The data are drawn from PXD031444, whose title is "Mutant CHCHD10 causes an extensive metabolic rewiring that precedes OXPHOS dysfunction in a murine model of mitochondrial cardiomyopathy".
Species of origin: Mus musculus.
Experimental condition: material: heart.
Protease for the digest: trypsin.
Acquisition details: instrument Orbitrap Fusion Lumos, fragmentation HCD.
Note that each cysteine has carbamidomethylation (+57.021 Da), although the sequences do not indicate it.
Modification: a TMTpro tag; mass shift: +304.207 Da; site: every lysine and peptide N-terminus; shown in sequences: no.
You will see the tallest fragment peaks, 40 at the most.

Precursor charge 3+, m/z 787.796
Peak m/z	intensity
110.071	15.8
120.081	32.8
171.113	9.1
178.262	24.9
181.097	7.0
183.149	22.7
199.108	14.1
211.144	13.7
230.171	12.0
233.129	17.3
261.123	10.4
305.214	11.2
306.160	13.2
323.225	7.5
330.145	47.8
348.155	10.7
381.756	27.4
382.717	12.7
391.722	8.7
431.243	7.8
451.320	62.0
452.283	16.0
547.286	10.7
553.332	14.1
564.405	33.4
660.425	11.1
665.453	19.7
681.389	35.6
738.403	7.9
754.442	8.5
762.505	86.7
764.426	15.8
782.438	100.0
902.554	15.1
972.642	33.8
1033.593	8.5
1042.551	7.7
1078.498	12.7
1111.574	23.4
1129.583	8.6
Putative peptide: FTQTPYSFLPLPTIK, almost certain, 99%
Calculated monoisotopic mass: 2360.3641 Da; Explained intensity: 80%; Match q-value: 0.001; Protein: Basement membrane-specific heparan sulfate proteoglycan core protein (Hspg2, Q05793); Location: 2987-3001; Organism: Mus musculus; Residues the ladder does not order: P5-Y6, F8-L9, P10-L11
Peak identities: 120.08 (immonium F) | 171.11 (internal TP-CO) | 181.10 (internal TP-H2O) | 183.15 (internal LP-CO) | 199.11 (internal TP) | 211.14 (internal LP) | 233.13 (internal PY-CO) | 261.12 (internal PY) | 305.21 (intact tag) | 330.15 (internal PYS-H2O) | 348.16 (internal PYS) | 381.76 (y4 2+) | 451.32 (y1) | 452.28 (b1) | 553.33 (b2) | 564.41 (y2) | 665.45 (y3) | 681.39 (b3) | 754.44 (a4) | 762.51 (y4) | 764.43 (b4-H2O) | 782.44 (b4) | 972.64 (y6) | 1042.55 (b6) | 1111.57 (b7-H2O) | 1129.58 (b7)